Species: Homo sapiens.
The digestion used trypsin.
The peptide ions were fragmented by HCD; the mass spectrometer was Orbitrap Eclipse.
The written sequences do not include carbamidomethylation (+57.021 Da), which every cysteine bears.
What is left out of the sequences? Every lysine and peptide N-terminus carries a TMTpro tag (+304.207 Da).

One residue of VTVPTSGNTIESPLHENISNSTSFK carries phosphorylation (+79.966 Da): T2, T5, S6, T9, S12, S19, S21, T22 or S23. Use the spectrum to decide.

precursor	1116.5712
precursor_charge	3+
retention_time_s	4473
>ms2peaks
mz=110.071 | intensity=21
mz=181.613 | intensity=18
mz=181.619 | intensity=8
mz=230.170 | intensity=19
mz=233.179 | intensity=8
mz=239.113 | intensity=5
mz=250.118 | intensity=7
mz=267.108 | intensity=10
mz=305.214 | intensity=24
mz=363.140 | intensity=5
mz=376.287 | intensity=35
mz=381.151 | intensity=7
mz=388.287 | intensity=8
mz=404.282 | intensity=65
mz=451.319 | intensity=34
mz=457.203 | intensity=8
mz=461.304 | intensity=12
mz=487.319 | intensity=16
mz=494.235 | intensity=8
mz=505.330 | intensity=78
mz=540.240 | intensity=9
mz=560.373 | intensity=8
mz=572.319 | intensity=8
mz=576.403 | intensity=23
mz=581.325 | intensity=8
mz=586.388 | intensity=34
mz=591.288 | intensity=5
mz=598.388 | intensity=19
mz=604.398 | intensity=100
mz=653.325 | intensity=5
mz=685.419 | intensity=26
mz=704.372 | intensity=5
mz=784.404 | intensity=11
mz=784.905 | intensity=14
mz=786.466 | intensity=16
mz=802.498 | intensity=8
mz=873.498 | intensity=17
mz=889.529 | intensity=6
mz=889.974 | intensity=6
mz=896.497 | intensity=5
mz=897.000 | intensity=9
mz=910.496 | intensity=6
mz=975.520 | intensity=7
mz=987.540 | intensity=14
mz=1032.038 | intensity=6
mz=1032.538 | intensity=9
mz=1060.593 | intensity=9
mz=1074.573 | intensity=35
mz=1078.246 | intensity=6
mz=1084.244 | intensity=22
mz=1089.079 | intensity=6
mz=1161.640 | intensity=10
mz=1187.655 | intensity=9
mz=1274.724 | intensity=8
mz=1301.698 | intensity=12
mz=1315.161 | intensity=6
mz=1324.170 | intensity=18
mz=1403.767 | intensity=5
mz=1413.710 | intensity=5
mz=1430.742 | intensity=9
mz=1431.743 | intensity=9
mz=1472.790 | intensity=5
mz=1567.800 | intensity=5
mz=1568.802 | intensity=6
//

S12 is the modified position, so the peptide reads VTVPTSGNTIES[+79.9663]PLHENISNSTSFK. The signal assigned to b9+ at 1161.640, b10+ at 1274.724 and b11+ at 1403.767 is compatible with S12 and not with T9. ion(s): b8+ at 1060.593, b9+ at 1161.640 and b10+ at 1274.724 | fits: S12 | does not fit: S6. Take b5+ at 802.498, b8+ at 1060.593 and b9+ at 1161.640: this evidence fits S12 and not T5.

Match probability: 0.99
Annotated peaks: y1+ = 451.319; y2+ = 598.388; y3+ = 685.419; y4+ = 786.466; y5+ = 873.498; y6+ = 987.540; y7+ = 1074.573; y8+ = 1187.655; y9+ = 1301.698; y10+ = 1430.742; y11+ = 1567.800; y11++ = 784.404; b1+ = 404.282; b2+ = 505.330; b3+ = 604.398; b5+ = 802.498; b6+ = 889.529; b8+ = 1060.593; b9+ = 1161.640; b10+ = 1274.724; b11+ = 1403.767; y10-NH3+ = 1413.710; b2-H2O+ = 487.319; b3-H2O+ = 586.388; b12-H3PO4+ = 1472.790; b15-H3PO4++ = 910.496; b17-H3PO4++ = 1032.038; a1+ = 376.287; a3+ = 576.403; int(HE-CO) = 239.113; int(HE) = 267.108; int(HEN-H2O) = 363.140; int(HEN) = 381.151; int(PTSGN) = 457.203; int(LHEN) = 494.235; int(PLHEN) = 591.288; int(PLHENI) = 704.372; Imm-H = 110.071; intact tag = 305.214; y11++ isotope = 784.905; b17-H3PO4++ isotope = 1032.538; y10+ isotope = 1431.743; y11+ isotope = 1568.802